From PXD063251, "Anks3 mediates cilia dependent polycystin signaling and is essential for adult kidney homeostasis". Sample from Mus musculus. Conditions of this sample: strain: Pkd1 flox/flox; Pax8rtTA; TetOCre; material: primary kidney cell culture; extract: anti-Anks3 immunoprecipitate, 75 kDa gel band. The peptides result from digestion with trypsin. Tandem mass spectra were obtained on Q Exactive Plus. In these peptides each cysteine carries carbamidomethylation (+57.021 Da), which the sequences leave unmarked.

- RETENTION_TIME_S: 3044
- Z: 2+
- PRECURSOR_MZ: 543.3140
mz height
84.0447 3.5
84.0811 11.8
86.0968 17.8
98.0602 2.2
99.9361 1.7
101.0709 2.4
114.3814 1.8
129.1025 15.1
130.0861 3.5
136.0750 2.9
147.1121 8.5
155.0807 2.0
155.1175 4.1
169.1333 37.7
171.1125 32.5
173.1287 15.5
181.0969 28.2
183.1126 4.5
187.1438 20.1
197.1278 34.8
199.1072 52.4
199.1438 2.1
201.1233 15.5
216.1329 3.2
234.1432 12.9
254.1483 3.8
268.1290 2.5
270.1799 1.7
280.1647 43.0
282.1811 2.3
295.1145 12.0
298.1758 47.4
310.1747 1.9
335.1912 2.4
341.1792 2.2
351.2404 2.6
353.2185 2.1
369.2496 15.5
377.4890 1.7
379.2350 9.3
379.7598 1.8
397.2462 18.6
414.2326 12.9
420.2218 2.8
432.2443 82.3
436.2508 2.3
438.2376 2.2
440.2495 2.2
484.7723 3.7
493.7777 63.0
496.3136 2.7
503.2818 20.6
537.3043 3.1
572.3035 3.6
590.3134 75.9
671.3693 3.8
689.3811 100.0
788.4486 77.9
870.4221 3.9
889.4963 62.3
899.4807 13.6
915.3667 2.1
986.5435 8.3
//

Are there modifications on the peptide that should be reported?
No.

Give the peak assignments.
147.1121 -> y1 +K | 234.1432 -> y2 +S | 335.1912 -> y3 +T | 432.2443 -> y4 +P | 503.2818 -> y5 +A | 590.3134 -> y6 +S | 689.3811 -> y7 +V | 788.4486 -> y8 +V | 889.4963 -> y9 +T | 986.5435 -> y10 +P | 493.7777 -> y10^2 | 197.1278 -> b2 +VP | 298.1758 -> b3 +T | 397.2462 -> b4 +V | 496.3136 -> b5 +V | 129.1025 -> y1-18 | 130.0861 -> y1-17 | 216.1329 -> y2-18 | 414.2326 -> y4-18 | 572.3035 -> y6-18 | 671.3693 -> y7-18 | 436.2508 -> y9-18^2 | 484.7723 -> y10-18^2 | 280.1647 -> b3-18 | 379.2350 -> b4-18 | 169.1333 -> a2 | 270.1799 -> a3 | 369.2496 -> a4 | 171.1125 -> int PT-28 | 173.1287 -> int TV-28 | 181.0969 -> int PT-18 | 183.1126 -> int TV-18 | 199.1072 -> int PT | 199.1438 -> int VV | 201.1233 -> int TV | 84.0811 -> immonium K-17

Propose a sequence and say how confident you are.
{"VPTVVSAPTSK": "firm"}

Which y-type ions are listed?
y1, y2, y3, y4, y5, y6, y7, y8, y9 and y10.

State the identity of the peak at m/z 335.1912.
Peak at m/z 335.1912, assigned y3: the last 3 residues (TSK), charge 1+.

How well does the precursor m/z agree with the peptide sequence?
The computed m/z is 543.3137; the error is therefore +0.6 ppm.